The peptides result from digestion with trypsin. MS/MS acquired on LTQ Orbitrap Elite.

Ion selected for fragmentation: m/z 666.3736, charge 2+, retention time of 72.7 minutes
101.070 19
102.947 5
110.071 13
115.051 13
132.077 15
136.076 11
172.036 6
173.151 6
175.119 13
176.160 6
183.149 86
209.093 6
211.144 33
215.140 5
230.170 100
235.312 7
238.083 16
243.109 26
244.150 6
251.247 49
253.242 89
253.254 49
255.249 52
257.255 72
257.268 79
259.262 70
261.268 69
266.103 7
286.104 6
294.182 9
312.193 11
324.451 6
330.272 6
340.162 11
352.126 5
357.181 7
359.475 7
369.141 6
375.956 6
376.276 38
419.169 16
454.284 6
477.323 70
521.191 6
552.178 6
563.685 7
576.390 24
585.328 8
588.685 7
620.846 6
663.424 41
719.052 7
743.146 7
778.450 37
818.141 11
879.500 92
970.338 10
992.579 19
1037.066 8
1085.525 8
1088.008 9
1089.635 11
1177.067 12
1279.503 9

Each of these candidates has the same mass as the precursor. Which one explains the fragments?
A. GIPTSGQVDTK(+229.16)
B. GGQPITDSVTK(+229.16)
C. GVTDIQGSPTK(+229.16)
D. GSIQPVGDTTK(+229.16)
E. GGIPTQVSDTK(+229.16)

GGQPITDSVTK(+229.16), labeled B. Tally of matched b and y ions: 2 for A, 11 for B, 2 for C, 2 for D and 4 for E.

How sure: almost certain, 99%
Fragment matches: {"101.070": "Imm-Q", "115.051": "b(2)", "230.170": "cleaved tag", "243.109": "b(3)", "294.182": "int. PIT-H2O", "312.193": "int. PIT", "340.162": "b(4)", "376.276": "y(1)", "477.323": "y(2)", "576.390": "y(3)", "663.424": "y(4)", "778.450": "y(5)", "879.500": "y(6)", "992.579": "y(7)", "1089.635": "y(8)"}